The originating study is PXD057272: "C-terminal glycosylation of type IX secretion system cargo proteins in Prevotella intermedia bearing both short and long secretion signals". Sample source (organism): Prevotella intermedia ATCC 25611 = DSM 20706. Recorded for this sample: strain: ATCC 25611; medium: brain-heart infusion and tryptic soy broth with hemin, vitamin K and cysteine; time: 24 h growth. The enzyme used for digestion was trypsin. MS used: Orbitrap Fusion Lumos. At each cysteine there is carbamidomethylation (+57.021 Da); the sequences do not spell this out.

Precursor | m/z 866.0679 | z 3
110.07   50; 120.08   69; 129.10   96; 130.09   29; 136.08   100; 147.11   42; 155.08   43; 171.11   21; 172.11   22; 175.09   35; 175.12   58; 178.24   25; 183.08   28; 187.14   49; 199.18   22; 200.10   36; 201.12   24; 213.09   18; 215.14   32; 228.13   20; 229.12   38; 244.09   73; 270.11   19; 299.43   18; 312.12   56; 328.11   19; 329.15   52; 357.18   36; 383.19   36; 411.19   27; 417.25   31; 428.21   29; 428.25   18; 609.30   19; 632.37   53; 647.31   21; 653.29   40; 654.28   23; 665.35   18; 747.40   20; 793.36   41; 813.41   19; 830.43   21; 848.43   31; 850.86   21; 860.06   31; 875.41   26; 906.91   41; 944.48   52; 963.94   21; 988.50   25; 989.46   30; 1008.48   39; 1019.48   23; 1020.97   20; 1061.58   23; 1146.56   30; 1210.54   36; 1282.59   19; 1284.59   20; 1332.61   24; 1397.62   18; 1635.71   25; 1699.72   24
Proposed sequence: QAEVQDIIDSTDAW(ox)NM(ox)DSKLER
Probability correct: 0.75
Alternatives: other (0.25)
Measured neutral mass: 2595.182 Da
Assignments: y1 = 175.12, b3-NH3 = 312.12, y5 = 632.37, b3 = 329.15, y8-CH4SO = 944.48, y15++ = 906.91, b6-H2O = 653.29, y8 = 1008.48, b2 = 200.10, int(EVQ) = 357.18, p-H2O+++ = 860.06, y3 = 417.25, y9-CH4SO = 1146.56, b4 = 428.21, b2-NH3 = 183.08, b4-NH3 = 411.19, y14 = 1699.72, a2 = 172.11, y7-CH4SO = 830.43, y17++ = 1020.97, y6 = 747.40